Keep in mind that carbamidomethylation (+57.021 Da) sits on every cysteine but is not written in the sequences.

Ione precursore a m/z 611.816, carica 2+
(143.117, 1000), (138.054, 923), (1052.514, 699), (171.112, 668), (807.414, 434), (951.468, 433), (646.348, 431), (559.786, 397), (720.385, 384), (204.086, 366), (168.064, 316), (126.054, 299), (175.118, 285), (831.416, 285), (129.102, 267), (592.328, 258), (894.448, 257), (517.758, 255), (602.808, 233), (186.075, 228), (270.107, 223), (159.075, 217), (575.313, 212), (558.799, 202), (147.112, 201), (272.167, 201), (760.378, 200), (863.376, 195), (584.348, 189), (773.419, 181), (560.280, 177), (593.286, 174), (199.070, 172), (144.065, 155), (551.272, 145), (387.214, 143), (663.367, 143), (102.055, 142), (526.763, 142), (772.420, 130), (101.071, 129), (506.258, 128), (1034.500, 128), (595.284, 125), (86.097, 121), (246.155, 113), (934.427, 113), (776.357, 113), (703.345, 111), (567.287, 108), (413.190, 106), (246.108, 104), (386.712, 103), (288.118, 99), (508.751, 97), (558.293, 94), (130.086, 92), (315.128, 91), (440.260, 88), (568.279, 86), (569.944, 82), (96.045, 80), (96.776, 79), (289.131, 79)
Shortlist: {"AVTGSSGAGTSTVK": "very strong"}
Share of listed intensity explained: 42%
Cleavages seen: 8 of 13
Measured neutral mass: 1221.617 Da
Order not shown by the fragments: A1-V2, G9-V13
Labelled peaks:
- 129.102: y_1-H2O
- 130.086: y_1-NH3
- 143.117: a_2
- 147.112: y_1
- 159.075: internal-TG
- 171.112: b_2
- 246.108: internal-TGS
- 517.758: y_12-H2O²⁺
- 526.763: y_12²⁺
- 567.287: y_13-H2O²⁺
- 592.328: y_6
- 602.808: prec-H2O²⁺
- 663.367: y_7
- 720.385: y_8
- 807.414: y_9
- 894.448: y_10
- 951.468: y_11
- 1034.500: y_12-H2O
- 1052.514: y_12

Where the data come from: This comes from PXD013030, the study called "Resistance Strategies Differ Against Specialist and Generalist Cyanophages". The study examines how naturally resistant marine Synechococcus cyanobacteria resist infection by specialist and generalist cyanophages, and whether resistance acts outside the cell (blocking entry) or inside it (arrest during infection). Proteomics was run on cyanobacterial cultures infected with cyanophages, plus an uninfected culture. Recorded for this sample: organism: Synechococcus; treatment: cyanophage infection. The digesting enzyme was trypsin. Acquisition: HCD on Q Exactive.